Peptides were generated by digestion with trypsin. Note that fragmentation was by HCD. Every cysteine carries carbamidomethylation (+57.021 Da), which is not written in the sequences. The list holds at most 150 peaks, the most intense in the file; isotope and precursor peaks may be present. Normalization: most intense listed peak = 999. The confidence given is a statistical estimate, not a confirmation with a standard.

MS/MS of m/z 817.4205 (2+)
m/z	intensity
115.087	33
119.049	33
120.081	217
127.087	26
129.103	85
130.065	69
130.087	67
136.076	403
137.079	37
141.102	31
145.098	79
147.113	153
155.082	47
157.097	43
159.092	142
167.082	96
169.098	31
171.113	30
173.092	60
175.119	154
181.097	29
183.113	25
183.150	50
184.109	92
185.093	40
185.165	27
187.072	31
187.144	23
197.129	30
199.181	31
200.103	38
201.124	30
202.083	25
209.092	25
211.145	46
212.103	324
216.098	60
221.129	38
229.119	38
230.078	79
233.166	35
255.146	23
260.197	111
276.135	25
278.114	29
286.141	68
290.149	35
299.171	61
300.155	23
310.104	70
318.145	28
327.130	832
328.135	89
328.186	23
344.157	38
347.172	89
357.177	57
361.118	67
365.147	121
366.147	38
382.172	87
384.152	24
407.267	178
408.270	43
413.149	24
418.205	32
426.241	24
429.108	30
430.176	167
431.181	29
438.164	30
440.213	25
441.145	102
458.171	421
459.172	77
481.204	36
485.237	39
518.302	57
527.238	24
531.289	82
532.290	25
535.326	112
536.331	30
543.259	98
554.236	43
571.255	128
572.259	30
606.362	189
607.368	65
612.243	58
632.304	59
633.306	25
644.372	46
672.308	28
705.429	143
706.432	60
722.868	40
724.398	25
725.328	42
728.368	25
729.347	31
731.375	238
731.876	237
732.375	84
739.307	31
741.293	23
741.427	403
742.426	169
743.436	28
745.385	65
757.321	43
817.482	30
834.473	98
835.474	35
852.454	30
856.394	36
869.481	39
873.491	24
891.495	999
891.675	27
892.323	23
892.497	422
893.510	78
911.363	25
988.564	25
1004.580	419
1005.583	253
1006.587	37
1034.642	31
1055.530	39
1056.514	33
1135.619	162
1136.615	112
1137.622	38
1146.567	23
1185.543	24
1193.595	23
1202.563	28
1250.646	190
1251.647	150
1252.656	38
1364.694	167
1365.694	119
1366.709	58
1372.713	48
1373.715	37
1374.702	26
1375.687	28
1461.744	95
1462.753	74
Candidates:
* ATPNDMIGEVAQFIK	0.99
Formula: C72H116N18O23S; Error: +5.1 ppm; Backbone bonds with an ion: 13 of 14; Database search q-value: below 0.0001; Measured neutral mass: 1632.826 Da; Stretches of unproven order: A1-T2
Fragment ions:
y_8 891.495
int. PND 327.130
y_8 isotope 892.497
int. PNDM 458.171
y_9 1004.580
y_9 isotope 1005.583
y_13^2 731.375
y_13^2 isotope 731.876
imm(F) 120.081
y_11 1250.646
y_5 606.362
y_3 407.267
y_12 1364.694
y_10 1135.619
y_1 147.113
y_11 isotope 1251.647
y_6 705.429
int. PNDMI 571.255
y_12 isotope 1365.694
y_10 isotope 1136.615
y_4 535.326
y_2 260.197
y_7 834.473
y_13 1461.744
int. AQF 347.172
int. PND isotope 328.135
y_1-H2O 129.103
y_13^2 2nd isotope 732.375
a_2 145.098
int. PNDM isotope 459.172
y_13 isotope 1462.753
int. GEV 286.141
y_1-NH3 130.087
int. NDM 361.118
y_5 isotope 607.368
int. VAQ 299.171
y_6 isotope 706.432
b_2 173.092
b_6-H2O 612.243
y_12 2nd isotope 1366.709
int. GEVA 357.177
y_4-NH3 518.302
b_2-H2O 155.082
y_3 isotope 408.270
b_7-H2O 725.328
y_13-NH3^2 722.868
y_11 2nd isotope 1252.656
y_10 2nd isotope 1137.622
y_9 2nd isotope 1006.587
b_5-H2O 481.204
y_7 isotope 835.474
y_4 isotope 536.331
int. PNDMI isotope 572.259
y_8-H2O 873.491
int. IGE 300.155